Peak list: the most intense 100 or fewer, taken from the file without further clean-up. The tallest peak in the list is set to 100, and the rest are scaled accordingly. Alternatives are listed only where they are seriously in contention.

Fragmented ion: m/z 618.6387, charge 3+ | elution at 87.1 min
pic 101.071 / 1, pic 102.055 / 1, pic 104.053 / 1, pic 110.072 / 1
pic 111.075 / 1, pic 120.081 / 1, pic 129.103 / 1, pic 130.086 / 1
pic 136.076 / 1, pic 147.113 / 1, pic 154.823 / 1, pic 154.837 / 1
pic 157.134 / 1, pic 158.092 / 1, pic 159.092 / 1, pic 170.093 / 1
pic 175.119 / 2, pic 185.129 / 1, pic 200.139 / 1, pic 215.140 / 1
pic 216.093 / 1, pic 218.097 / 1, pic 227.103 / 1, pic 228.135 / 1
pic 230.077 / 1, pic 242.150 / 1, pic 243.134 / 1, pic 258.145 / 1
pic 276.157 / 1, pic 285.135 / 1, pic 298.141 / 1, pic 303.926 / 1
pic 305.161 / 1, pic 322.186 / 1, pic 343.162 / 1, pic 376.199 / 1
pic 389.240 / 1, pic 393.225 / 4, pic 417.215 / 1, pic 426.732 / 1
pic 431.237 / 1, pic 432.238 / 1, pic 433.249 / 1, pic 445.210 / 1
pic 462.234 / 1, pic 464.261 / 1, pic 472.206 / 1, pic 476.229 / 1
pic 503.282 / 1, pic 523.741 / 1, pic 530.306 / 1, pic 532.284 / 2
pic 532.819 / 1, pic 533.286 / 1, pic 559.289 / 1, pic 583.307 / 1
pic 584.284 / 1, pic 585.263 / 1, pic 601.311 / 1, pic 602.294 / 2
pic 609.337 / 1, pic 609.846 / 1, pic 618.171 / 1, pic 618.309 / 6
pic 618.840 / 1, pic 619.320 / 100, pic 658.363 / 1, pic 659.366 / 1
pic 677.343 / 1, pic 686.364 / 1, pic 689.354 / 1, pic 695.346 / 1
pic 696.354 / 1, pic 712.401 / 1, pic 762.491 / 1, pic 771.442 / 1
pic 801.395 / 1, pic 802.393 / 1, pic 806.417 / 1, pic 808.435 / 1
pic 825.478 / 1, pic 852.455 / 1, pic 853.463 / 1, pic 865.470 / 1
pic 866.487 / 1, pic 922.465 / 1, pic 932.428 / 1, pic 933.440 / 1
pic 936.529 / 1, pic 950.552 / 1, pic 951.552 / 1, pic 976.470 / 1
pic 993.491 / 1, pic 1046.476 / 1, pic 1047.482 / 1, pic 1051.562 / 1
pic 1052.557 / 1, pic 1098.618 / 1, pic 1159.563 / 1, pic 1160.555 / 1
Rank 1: N[+0.9840]GFRPLDMNLYTQQR
Posterior probability: 98%
Alternatives: none close
Chemical formula: C80H124N24O25S
Backbone bonds with an ion: 9 of 14
From protein: La-related protein 4B (Larp4b, Q6A0A2)
Precursor neutral mass: 1852.894 Da
Order taken from the database: N1-R4, P5-L6
What each peak is: imm(Q) 101.071; imm(M) 104.053; imm(F) 120.081; imm(Y) 136.076; y1-NH3 158.092; y1 175.119; y3 431.237; y3 isotope 432.238; b4 476.229; b9++ 523.741; y4 532.284; y4 isotope 533.286; y5-H2O 677.343; b6 686.364; y5 695.346; y5 isotope 696.354; b7 801.395; b7 isotope 802.393; y6 808.435; y7 922.465; b8 932.428; b8 isotope 933.440; b9 1046.476; b9 isotope 1047.482; b10 1159.563

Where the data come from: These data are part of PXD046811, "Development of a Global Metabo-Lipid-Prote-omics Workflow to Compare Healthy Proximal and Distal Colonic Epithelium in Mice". This sample is of Mus musculus origin. Experimental condition: genotype: wild type; health: healthy. The peptides come from proteins digested with trypsin. These are HCD spectra acquired on Q Exactive HF-X.